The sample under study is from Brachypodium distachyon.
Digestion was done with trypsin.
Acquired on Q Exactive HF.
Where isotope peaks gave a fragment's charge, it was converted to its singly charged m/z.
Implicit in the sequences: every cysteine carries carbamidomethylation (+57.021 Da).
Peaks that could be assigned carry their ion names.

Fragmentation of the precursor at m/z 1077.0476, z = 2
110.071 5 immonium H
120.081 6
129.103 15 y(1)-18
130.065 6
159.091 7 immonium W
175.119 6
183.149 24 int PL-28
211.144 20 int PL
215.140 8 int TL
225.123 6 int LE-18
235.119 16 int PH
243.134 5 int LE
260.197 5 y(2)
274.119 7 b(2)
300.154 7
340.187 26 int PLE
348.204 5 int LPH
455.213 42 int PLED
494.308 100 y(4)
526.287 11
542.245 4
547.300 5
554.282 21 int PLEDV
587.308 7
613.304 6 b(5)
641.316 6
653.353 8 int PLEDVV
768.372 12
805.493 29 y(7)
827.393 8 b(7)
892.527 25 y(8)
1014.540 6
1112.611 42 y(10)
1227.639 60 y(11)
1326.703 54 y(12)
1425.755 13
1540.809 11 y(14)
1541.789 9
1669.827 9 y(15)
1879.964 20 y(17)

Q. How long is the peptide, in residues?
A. The peptide is 19 residues long.

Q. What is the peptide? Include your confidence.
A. WSPLEDVVDGYSPTLPHLK
Posterior probability: 99%